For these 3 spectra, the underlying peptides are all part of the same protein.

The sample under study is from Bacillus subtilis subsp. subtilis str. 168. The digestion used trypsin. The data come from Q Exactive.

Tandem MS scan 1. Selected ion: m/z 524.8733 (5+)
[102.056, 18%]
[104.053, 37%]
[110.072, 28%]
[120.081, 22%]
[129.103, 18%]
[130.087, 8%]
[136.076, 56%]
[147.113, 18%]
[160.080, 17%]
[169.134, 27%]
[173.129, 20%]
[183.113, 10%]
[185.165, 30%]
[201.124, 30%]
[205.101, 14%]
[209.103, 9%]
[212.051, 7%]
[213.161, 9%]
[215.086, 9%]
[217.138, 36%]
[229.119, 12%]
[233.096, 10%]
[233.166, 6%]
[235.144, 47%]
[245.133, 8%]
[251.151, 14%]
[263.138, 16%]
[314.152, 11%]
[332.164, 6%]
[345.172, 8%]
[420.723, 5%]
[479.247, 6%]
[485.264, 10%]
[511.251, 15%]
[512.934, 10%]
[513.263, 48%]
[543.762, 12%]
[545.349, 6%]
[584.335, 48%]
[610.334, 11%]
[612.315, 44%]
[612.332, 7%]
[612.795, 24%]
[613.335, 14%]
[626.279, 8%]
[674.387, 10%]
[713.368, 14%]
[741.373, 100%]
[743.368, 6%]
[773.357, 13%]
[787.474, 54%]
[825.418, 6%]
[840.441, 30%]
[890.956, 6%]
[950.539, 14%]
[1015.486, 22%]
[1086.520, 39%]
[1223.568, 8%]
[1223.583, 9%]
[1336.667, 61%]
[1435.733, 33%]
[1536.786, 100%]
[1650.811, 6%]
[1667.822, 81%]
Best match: MGRPAVEVIMTVLHAGGKFDGSGYK
Match confidence: near certain
Labelled peaks: 147.113 (y1 +K), 511.251 (y5), 626.279 (y6 +D), 773.357 (y7 +F), 1015.486 (y10 +GGK), 1086.520 (y11 +A), 543.762 (y11^2), 1223.583 (y12 +H), 1336.667 (y13 +L), 1435.733 (y14 +V), 479.247 (y14^3), 1536.786 (y15 +T), 512.934 (y15^3), 1667.822 (y16 +M), 890.956 (y17^2 +I), 345.172 (b3 +MGR), 513.263 (b5 +PA), 612.332 (b6 +V), 741.373 (b7 +E), 840.441 (b8 +V), 420.723 (b8^2), 825.418 (b24^3), 129.103 (y1-18), 130.087 (y1-17), 1650.811 (y16-17), 485.264 (a5), 584.335 (a6), 173.129 (internal-TV-28), 183.113 (internal-TV-18), 185.165 (internal-VI-28), 201.124 (internal-TV), 205.101 (internal-MT-28), 209.103 (internal-HA), 213.161 (internal-VI), 215.086 (internal-MT-18), 217.138 (internal-IM-28), 229.119 (internal-VE), 233.096 (internal-MT), 245.133 (internal-IM), 251.151 (internal-LH), 314.152 (internal-MTV-18), 332.164 (internal-MTV), 102.056 (E immonium), 104.053 (M immonium), 110.072 (H immonium), 120.081 (F immonium), 136.076 (Y immonium)

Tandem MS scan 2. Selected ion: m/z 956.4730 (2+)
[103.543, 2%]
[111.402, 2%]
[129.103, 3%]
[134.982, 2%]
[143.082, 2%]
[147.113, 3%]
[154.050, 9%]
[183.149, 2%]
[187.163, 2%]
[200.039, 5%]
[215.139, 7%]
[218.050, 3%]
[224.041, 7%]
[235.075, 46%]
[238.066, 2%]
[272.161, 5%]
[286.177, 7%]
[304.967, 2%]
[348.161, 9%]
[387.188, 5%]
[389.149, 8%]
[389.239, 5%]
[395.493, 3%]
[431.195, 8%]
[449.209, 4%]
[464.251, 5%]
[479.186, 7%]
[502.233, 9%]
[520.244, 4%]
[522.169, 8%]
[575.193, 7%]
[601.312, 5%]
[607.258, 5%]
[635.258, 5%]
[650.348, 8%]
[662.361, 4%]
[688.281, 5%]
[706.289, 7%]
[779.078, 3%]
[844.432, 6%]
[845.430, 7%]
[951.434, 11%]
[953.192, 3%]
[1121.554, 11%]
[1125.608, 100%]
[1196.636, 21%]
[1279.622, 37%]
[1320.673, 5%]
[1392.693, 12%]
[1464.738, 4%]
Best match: SM(+15.99)ITALGTGIGEDFNLEK
Match confidence: near certain
Labelled peaks: 147.113 (y1 +K), 389.239 (y3 +LE), 650.348 (y5 +FN), 951.434 (y8 +GED), 1121.554 (y10 +GI), 1279.622 (y12 +GT), 1392.693 (y13 +L), 235.075 (b2 +SM(+15.99)), 348.161 (b3 +I), 449.209 (b4 +T), 520.244 (b5 +A), 129.103 (y1-18), 431.195 (b4-18), 502.233 (b5-18), 272.161 (internal-LGT), 286.177 (internal-ITA)

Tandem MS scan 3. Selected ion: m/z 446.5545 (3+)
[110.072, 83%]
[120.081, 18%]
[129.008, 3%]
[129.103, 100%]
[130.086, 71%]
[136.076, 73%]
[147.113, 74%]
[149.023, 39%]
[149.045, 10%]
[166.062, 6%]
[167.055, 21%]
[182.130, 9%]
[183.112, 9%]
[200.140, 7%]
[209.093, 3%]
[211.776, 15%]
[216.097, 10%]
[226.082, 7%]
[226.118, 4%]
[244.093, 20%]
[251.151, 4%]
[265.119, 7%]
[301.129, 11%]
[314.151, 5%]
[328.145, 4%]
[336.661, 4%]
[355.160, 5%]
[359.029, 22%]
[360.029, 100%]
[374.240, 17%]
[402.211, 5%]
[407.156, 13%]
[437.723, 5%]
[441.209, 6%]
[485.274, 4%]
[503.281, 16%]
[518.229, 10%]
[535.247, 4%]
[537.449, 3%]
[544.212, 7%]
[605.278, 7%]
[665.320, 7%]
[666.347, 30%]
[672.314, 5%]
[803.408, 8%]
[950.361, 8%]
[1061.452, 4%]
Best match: KNEYHYEGGIK
Match confidence: near certain
Labelled peaks: 147.113 (y1 +K), 374.240 (y4 +GGI), 503.281 (y5 +E), 666.347 (y6 +Y), 803.408 (y7 +H), 402.211 (y7^2), 605.278 (y10^2 +NEY), 535.247 (b4), 672.314 (b5 +H), 336.661 (b5^2), 129.103 (y1-18), 130.086 (y1-17), 485.274 (y5-18), 226.118 (b2-17), 355.160 (b3-17), 518.229 (b4-17), 328.145 (b5-17^2), 1061.452 (b9-17), 216.097 (internal-NE-28), 226.082 (internal-NE-18), 244.093 (internal-NE), 301.129 (internal-YH), 407.156 (internal-NEY), 544.212 (internal-NEYH), 110.072 (H immonium), 136.076 (Y immonium)

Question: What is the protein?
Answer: DNA gyrase subunit B (gyrB, P05652).

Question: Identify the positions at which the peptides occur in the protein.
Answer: MGRPAVEVIMTVLHAGGKFDGSGYK (88-112), KNEYHYEGGIK (217-227), SMITALGTGIGEDFNLEK (473-490).

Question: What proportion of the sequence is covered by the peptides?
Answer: Coverage = 54/638 residues = 8%.